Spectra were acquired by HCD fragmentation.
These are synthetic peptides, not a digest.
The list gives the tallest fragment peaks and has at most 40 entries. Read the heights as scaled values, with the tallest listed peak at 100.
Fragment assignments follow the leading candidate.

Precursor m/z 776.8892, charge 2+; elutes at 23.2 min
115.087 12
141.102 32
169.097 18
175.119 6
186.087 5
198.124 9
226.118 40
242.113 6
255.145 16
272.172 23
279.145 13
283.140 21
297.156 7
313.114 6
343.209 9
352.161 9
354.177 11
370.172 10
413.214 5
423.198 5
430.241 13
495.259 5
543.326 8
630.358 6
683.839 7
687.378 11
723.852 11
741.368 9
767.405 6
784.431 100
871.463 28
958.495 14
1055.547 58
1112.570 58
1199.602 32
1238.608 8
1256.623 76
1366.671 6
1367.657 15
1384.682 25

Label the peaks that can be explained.
175.119 = y1 | 272.172 = y2 | 343.209 = y3 | 430.241 = y4 | 543.326 = y5 | 630.358 = y6 | 687.378 = y7 | 784.431 = y8 | 871.463 = y9 | 958.495 = y10 | 1055.547 = y11 | 1112.570 = y12 | 1199.602 = y13 | 1256.623 = y14 | 1384.682 = y15 | 741.368 = y16^2 | 169.097 = b2 | 297.156 = b3 | 354.177 = b4 | 255.145 = y2-NH3 | 413.214 = y4-NH3 | 767.405 = y8-NH3 | 1238.608 = y14-H2O | 1366.671 = y15-H2O | 1367.657 = y15-NH3 | 683.839 = y15-H2O^2 | 279.145 = b3-H2O | 423.198 = b5-H2O | 141.102 = a2 | 186.087 = internal-QG | 198.124 = internal-PQ-CO | 226.118 = internal-PQ | 242.113 = internal-SGP | 283.140 = internal-PQG | 370.172 = internal-PQGS

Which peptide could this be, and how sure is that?
APQGSGPSSPGSLSAPR (confidence 0.99)

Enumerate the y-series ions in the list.
y1, y2, y3, y4, y5, y6, y7, y8, y9, y10, y11, y12, y13, y14, y15 and y16.

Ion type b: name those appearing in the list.
b2, b3 and b4.

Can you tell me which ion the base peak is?
m/z 784.431 corresponds to y8, i.e. the last 8 residues (PGSLSAPR), charge 1+.

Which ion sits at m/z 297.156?
m/z 297.156 is labelled b3, which refers to the first 3 residues (APQ), charge 1+.